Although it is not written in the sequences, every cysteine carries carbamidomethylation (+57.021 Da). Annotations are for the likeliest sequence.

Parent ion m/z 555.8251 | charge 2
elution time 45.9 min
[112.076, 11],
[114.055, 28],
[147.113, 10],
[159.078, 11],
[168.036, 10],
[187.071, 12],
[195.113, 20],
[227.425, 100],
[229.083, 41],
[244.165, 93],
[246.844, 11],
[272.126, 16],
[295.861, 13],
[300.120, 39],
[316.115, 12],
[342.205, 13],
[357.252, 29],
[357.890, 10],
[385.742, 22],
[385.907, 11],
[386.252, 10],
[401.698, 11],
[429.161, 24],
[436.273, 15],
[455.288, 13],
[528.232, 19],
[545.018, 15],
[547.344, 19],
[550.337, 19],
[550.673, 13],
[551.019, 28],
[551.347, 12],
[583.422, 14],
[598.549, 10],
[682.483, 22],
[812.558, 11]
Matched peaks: 147.113 (y1 +K), 244.165 (y2 +P), 357.252 (y3 +L), 583.422 (y5 +II), 682.483 (y6 +V), 114.055 (b1 +(+42.01)-A), 229.083 (b2 +D), 300.120 (b3 +A), 429.161 (b4 +E), 528.232 (b5 +V), 272.126 (a3), 159.078 (internal DA-CO), 187.071 (internal DA), 316.115 (internal DAE), 342.205 (internal EVI), 455.288 (internal EVII)
Sequence: (+42.01)-ADAEVIILPK - very strong
Mods: acetylation on the N-terminus; Theoretical neutral mass: 1109.6332 Da; Mass error: +2.2 ppm; Backbone bonds with an ion: 8 of 9; Source protein: H/ACA ribonucleoprotein complex subunit DKC1 (DKC1, O60832); Residues: 2-11; Taxon: Homo sapiens; Neutral mass: 1109.636 Da; Order taken from the database: none

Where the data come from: The material is from Homo sapiens. The study identifies proteins associated with polyG intranuclear inclusions, relevant to neuronal intranuclear inclusion disease. HEK293T cells expressing nuclear-localized polyG–EGFP were lysed and the inclusions were purified by differential centrifugation and high-salt and sarcosyl washes, then analysed by proteomics. Recorded for this sample: strain: HEK293T; material: cells; genotype: nuclear polyG-EGFP overexpression; treatment: transfection with polyG-EGFP plasmid; time: 48 hours post transfection; extract: purified sarcosyl-insoluble inclusion fraction. The digesting enzyme was trypsin. The instrument was timsTOF Pro, and the fragmentation method was HCD.